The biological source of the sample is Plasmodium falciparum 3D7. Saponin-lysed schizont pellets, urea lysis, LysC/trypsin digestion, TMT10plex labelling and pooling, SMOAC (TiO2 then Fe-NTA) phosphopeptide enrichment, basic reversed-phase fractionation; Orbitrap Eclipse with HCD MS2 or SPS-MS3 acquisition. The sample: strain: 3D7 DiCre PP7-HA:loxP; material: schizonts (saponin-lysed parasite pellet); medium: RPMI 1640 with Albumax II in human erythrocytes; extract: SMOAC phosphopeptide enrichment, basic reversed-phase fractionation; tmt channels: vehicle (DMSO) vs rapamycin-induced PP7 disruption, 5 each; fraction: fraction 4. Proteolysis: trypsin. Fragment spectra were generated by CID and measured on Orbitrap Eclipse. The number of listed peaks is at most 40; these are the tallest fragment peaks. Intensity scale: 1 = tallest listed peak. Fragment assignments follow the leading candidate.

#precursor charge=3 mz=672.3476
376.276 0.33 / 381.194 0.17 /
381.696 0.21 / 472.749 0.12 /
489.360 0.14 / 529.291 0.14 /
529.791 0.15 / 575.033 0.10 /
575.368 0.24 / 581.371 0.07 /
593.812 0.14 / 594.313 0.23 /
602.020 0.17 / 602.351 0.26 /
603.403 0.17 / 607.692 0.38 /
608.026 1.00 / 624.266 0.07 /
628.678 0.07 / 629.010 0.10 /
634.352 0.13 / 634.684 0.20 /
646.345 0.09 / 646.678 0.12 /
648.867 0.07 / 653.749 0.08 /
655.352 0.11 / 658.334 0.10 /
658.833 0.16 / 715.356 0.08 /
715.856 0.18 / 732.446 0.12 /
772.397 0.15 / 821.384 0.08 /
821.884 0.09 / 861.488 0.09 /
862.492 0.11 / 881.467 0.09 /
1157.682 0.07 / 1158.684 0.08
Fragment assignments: y1 +K[+229.1629] (376.28); y2 +L (489.36); y3 +N (603.40); y4 +E (732.45); y5 +E (861.49); b4^2 (381.19)
Likeliest peptide: [+229.1629]-RMEDLS[+79.9663]IEENLK[+229.1629]
Estimated confidence: 0.99
Next best: none
Modified residues: a TMT 6/10/11-plex tag on the N-terminus, phosphorylation on S6 and a TMT 6/10/11-plex tag on K12
Calculated monoisotopic mass: 2014.0212 Da
Error: -0.1 ppm
Explained intensity: 16%
Protein match: Uncharacterized protein (PF3D7_1327300, A0A5K1K8E0)
Location: 1538-1549
Protein's organism: Plasmodium falciparum
Neutral mass: 2014.021 Da
Order not fixed by the main ion series: R1-D4, L5-I7